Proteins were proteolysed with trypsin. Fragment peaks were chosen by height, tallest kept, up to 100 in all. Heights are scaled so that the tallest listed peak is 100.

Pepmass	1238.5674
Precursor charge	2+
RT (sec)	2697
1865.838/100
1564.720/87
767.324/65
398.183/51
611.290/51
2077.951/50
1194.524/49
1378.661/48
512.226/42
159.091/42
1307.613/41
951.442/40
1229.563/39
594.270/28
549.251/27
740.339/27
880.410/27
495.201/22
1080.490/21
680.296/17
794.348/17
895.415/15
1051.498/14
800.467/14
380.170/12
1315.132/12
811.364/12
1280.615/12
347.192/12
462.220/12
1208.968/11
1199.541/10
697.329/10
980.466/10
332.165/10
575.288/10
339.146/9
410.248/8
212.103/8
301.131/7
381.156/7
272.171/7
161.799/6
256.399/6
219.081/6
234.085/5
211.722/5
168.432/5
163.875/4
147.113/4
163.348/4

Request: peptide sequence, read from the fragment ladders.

Precursor m/z 1238.5674 at 2+ works out to 2475.120 Da neutral mass.

y series, read from the C-terminus, starting from water plus a proton (19.018):
y1 147.113: +128.095 = K
y3 347.192: +200.079 = a gap consistent with A + E, or C + P
y4 462.220: +115.028 = D
y5 549.251: +87.031 = S
y6 680.296: +131.045 = M
y7 767.324: +87.028 = S
y8 880.410: +113.086 = L/I
y9 951.442: +71.032 = A
y10 1080.490: +129.048 = E
y11 1194.524: +114.034 = N
y12 1307.613: +113.089 = L/I
y13 1378.661: +71.048 = A
y15 1564.720: +186.059 = a gap consistent with A + D, or E + G
y(n) 1865.838: +301.118 = a gap consistent with D + W
MH+ - last y ion: 610.29 = residues left unassigned

The b-ion series, read from the N-terminus, with a start of 1.007 (one proton):
b2 212.103: +211.096 = a gap consistent with N + P
b3 398.183: +186.080 = W
b4 512.226: +114.043 = N
b5 611.290: +99.064 = V
b6 740.339: +129.049 = E
b7 811.364: +71.025 = A

The complement of y 1564.720 lies 101.05 from b 811.364: T

Reading, N- to C-terminus: {211.096}WNVEAT{186.059}ALNEALSMSD{200.079}K (unresolved stretches are given as masses). L is written for L/I.

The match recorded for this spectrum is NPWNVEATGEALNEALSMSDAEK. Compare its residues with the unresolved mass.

NP weighs 211.096, for the gap of 211.096.
GE weighs 186.064, for the gap of 186.059.
AE weighs 200.080, for the gap of 200.079.
Peptide mass: 2475.122 Da (calculated).

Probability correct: 99%
Fragment annotation:
147.11	y1
159.09	W immonium
212.10	b2
219.08	internal-SM
301.13	internal-WN
332.17	internal-LSM
347.19	y3
380.17	b3-H2O
381.16	b3-NH3
398.18	b3
462.22	y4
495.20	b4-NH3
512.23	b4
549.25	y5
594.27	b5-NH3
611.29	b5
680.30	y6
697.33	internal-PWNVEA
740.34	b6
767.32	y7
794.35	b7-NH3
811.36	b7
880.41	y8
951.44	y9
1080.49	y10
1194.52	y11
1229.56	p-H2O^2
1307.61	y12
1378.66	y13
1564.72	y15
1865.84	y18